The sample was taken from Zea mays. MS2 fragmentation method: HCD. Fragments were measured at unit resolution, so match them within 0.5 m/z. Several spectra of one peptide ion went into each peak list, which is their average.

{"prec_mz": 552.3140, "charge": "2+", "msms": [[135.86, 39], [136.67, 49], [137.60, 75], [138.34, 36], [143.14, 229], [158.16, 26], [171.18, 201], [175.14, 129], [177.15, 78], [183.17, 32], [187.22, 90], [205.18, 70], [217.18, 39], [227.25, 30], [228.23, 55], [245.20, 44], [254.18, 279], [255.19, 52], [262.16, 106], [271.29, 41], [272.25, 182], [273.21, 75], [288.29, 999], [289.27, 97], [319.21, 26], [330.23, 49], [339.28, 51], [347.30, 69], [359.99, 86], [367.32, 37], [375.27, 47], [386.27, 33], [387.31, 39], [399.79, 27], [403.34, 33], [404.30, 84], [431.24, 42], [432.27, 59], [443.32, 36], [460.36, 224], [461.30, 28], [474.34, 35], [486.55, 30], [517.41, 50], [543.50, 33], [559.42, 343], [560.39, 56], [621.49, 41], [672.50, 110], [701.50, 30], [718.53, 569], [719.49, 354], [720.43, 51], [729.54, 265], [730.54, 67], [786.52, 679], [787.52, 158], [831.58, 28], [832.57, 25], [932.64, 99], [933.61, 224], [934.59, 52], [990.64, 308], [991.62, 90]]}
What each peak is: y1 +R 175.14 | y2 +L 288.29 | y3 +D 403.34 | y4 +G 460.36 | y5 +V 559.42 | y6 +L 672.50 | y7 +G 729.54 | y8 +G 786.52 | y9 +F 933.61 | y10 +G 990.64 | b2 +LG 171.18 | b4 +FG 375.27 | b5 +G 432.27 | b8 +LVG 701.50 | y1-NH3 158.16 | y3-NH3 386.27 | y4-NH3 443.32 | a2 143.14 | a4 347.30 | a5 404.30 | a6 517.41 | p-H2O²⁺ 543.50 | y4 iso1 461.30 | y5 iso1 560.39 | y7 iso1 730.54 | y8 iso1 787.52 | y9 iso1 934.59 | y10 iso1 991.62
Top candidate: LGFGGLVGDLR
Confidence: 0.99
PTMs: none | Formula: C50H82N14O14 | Theoretical neutral mass: 1102.6135 Da | Cleavages seen: 10 of 10